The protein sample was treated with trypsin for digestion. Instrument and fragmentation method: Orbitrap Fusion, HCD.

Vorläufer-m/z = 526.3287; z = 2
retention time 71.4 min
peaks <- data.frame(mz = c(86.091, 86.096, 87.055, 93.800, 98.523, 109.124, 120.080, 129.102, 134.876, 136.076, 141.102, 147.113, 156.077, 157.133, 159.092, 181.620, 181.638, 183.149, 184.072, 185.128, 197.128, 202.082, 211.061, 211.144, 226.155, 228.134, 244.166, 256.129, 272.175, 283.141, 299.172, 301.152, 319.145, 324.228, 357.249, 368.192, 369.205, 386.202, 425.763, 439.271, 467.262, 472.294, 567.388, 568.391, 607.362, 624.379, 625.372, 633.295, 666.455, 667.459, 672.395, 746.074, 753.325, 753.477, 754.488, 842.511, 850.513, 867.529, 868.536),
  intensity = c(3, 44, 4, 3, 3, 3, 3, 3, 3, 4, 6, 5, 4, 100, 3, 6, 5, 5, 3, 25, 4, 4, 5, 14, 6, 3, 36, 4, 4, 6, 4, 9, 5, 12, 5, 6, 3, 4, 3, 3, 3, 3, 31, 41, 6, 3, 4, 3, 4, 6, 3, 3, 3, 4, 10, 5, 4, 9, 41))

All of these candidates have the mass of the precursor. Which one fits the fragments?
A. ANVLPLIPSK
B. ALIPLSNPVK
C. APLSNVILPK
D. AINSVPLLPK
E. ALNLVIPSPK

Option: D; peptide: AINSVPLLPK.

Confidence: near certain
Fragment ions: 157.133 -> a2+, 86.096 -> imm. L/I, 244.166 -> y2+, 567.388 -> y5+, 185.128 -> b2+, 211.144 -> PL internal, 324.228 -> PLL internal, 301.152 -> NSV internal, 867.529 -> y8+, 283.141 -> NSV-H2O internal, 226.155 -> y2-H2O+, 368.192 -> b4-H2O+, 147.113 -> y1+, 357.249 -> y3+, 183.149 -> PL-CO internal, 666.455 -> y6+, 299.172 -> b3+, 386.202 -> b4+, 202.082 -> NS internal, 87.055 -> imm. N, 197.128 -> VP internal, 184.072 -> NS-H2O internal, 228.134 -> IN internal, 467.262 -> b5-H2O+, 129.102 -> y1-H2O+